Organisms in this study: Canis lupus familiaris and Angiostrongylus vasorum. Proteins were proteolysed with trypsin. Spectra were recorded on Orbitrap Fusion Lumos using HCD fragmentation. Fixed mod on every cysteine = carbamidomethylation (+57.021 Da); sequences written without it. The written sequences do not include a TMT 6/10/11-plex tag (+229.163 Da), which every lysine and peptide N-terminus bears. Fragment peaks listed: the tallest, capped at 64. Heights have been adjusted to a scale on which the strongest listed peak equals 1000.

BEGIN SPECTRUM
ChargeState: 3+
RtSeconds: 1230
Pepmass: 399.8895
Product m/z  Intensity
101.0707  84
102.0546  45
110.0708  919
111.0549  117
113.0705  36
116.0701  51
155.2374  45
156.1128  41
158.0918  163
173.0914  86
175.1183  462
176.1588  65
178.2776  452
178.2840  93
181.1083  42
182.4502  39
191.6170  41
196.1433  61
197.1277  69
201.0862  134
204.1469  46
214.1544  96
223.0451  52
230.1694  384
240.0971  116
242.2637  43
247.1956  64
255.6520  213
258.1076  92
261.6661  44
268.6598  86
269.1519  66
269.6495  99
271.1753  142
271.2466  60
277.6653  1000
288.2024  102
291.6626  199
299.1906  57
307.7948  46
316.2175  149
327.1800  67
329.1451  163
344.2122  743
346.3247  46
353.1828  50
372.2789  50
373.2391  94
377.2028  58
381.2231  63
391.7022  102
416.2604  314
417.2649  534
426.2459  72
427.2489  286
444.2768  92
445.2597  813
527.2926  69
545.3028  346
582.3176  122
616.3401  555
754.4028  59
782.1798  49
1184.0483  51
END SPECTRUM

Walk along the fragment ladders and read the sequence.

The precursor has m/z 399.8895 and charge 3+, which gives a neutral mass of 1196.647 Da.

y series, read from the C-terminus, starting from water plus a proton (19.018):
y1 175.1183: +156.1005 = R
y2 288.2024: +113.0841 = L/I
y3 416.2604: +128.0580 = Q
y4 545.3028: +129.0424 = E
y5 616.3401: +71.0373 = A
Taking the last y ion from MH+ leaves 581.31 = a gap, left open

b ions in order from the N-terminus, measured from a proton (1.007):
b1 344.2122: +343.2049 = N with the terminal +229.16
b2 445.2597: +101.0475 = T
b3 582.3176: +137.0579 = H

Matched peptide: NTHAEQLR. Calculated mass: 1196.646 Da. These steps cannot tell L from I.

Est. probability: 99%
Matched peaks: {"y_1": 175.12, "y_2": 288.20, "y_3": 416.26, "y_4": 545.30, "y_5": 616.34, "y_6^2+": 377.20, "b_1": 344.21, "b_2": 445.26, "b_3": 582.32, "b_3^2+": 291.66, "b_4^2+": 327.18, "b_5^2+": 391.70, "y_1-NH3": 158.09, "y_2-NH3": 271.18, "y_4-H2O": 527.29, "b_2-H2O": 427.25, "a_1": 316.22, "a_2": 417.26, "internal AE-CO": 173.09, "internal AE": 201.09, "internal EQ-H2O": 240.10, "internal EQ": 258.11, "internal AEQ": 329.15, "imm Q": 101.07, "imm E": 102.05, "imm H": 110.07, "intact tag": 230.17}